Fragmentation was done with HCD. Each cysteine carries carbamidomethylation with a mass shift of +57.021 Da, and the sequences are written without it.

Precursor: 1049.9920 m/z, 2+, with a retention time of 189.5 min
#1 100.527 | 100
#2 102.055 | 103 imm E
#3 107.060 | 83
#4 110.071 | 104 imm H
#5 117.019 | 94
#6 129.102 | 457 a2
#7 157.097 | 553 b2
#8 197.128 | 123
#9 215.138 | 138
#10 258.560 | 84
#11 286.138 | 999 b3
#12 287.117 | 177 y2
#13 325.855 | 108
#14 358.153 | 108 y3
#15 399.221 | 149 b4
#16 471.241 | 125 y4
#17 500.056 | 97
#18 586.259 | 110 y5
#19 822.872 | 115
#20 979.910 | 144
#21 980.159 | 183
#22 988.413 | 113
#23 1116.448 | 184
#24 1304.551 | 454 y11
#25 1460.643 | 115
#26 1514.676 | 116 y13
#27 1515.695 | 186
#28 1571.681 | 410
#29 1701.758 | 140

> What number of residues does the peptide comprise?
Number of residues: 19.

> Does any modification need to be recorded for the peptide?
No, there is none to report.

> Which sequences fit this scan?
  GVEIEGPLSTETNWDIAHM - very strong

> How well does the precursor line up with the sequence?
Theoretical m/z 1049.9911; mass error +0.8 ppm.

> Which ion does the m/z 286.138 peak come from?
The ion b3 gives the peak at m/z 286.138; it corresponds to the first 3 residues (GVE), charge 1+.

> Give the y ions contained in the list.
y2, y3, y4, y5, y11 and y13.

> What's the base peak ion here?
m/z 286.138, ion b3, the first 3 residues (GVE), charge 1+.